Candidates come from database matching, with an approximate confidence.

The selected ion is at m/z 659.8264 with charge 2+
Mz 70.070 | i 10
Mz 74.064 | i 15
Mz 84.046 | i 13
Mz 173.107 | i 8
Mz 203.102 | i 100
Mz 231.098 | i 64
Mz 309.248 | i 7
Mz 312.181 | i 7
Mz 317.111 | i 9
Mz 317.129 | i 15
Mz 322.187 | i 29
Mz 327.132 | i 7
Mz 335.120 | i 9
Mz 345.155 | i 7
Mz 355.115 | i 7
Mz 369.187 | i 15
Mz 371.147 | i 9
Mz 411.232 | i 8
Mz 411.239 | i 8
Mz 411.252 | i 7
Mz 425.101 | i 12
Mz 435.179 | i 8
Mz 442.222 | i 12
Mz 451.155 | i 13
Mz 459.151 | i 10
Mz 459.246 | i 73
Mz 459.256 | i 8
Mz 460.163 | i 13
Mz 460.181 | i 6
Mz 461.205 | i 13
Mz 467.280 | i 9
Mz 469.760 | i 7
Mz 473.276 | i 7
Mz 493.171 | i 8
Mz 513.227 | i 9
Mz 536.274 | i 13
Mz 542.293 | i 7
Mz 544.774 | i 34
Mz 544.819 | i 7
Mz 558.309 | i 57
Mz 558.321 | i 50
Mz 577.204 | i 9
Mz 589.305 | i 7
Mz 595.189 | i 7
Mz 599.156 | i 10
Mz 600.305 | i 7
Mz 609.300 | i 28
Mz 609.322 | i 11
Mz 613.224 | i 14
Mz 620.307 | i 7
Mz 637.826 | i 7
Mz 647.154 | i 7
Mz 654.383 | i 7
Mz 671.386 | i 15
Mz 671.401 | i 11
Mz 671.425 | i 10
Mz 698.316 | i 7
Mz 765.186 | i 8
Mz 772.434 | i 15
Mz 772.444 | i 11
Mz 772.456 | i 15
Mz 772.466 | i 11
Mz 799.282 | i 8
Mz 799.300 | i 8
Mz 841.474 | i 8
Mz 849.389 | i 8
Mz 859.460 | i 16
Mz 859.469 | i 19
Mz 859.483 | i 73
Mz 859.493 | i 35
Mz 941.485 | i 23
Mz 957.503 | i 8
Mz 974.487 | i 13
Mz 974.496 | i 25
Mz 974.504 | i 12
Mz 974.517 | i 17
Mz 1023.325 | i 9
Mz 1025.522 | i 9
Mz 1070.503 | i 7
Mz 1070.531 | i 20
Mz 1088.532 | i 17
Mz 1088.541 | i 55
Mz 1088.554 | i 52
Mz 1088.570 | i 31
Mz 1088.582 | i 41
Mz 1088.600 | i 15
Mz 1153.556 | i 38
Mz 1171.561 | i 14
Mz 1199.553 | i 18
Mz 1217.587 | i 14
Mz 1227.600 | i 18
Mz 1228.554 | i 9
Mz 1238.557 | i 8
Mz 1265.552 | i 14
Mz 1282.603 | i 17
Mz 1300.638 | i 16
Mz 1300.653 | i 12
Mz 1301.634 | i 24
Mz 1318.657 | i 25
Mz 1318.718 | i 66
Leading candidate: TENDSTLVHRF (99%)
Chemical formula: C56H87N17O20 | Matched intensity: 39% | Backbone bonds with an ion: 10 of 10 | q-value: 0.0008 | Protein: E3 ubiquitin-protein ligase MYCBP2 (MYCBP2, O75592) | Residues: 1625-1635 | Taxon: Homo sapiens | Precursor neutral mass: 1317.638 Da | Order not fixed by the main ion series: none
Peak labels: 322.187 [y(2)], 459.246 [y(3)], 558.309 [y(4)], 671.401 [y(5)], 772.444 [y(6)], 859.483 [y(7)], 974.504 [y(8)], 1088.554 [y(9)], 544.774 [y(9)^2], 1217.587 [y(10)], 609.300 [y(10)^2], 231.098 [b(2)], 460.163 [b(4)], 1153.556 [b(10)], 442.222 [y(3)-17], 654.383 [y(5)-17], 841.474 [y(7)-18], 1070.531 [y(9)-18], 536.274 [y(9)-17^2], 600.305 [y(10)-18^2], 327.132 [b(3)-18], 203.102 [a(2)], 317.111 [int NDS]

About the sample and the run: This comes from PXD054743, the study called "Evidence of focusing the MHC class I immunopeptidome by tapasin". The sample is from Homo sapiens. The study asks whether the peptide-editing chaperone tapasin focuses the MHC class I peptide repertoire toward high-affinity ligands. MHC class I peptides were eluted from 721.220 cells engineered to express tapasin and one of three closely related allomorphs: HLA-B*44:02 (tapasin dependent), HLA-B*44:05 (tapasin independent) or HLA-B*44:05 W147A (tapasin dependent). The peptides of each line were fractionated into pools and analysed by mass spectrometry. Conditions of this sample: strain: LCL 721.220; material: B-lymphoblast cell line; genotype: HLA-B*44:05 with tapasin; extract: MHC class I immunoaffinity purified peptides, acid eluted; fraction: 4. Undigested sample; no protease applied. Instrument for these spectra: TripleTOF 5600.